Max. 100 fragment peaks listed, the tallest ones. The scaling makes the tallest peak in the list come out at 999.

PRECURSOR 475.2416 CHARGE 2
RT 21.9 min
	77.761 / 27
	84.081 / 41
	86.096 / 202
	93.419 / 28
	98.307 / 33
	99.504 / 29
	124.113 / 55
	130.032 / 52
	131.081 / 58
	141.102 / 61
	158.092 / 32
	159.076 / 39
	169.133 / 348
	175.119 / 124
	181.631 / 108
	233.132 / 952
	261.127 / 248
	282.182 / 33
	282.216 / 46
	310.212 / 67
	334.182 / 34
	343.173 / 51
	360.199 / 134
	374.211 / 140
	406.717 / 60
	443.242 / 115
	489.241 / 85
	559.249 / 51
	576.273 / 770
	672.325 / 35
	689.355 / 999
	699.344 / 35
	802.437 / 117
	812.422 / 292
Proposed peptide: M[Oxidation]IISEANR (confidence 99%)
Elemental formula: C38H68N12O14S
Matched intensity: 75%
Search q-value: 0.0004
Residues the ladder does not order: A6-N7
Peak assignments:
m/z 86.096: immonium L/I
m/z 158.092: y1-NH3+
m/z 175.119: y1+
m/z 233.132: a2+
m/z 261.127: b2+
m/z 310.212: b3-CH4SO+
m/z 343.173: y3-NH3+
m/z 360.199: y3+
m/z 374.211: b3+
m/z 443.242: prec-CH4SO++
m/z 489.241: y4+
m/z 559.249: y5-NH3+
m/z 576.273: y5+
m/z 672.325: y6-NH3+
m/z 689.355: y6+
m/z 802.437: y7+

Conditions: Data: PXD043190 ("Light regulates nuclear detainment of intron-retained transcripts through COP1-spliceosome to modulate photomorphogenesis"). The biological source of the sample is Arabidopsis thaliana. Sample details: genotype: DCS1 overexpression (YFP tag); treatment: immunoprecipitation bait DCS1 (YFP tag). Proteins were proteolysed with trypsin. Spectra were acquired by HCD fragmentation; the instrument was Orbitrap Fusion.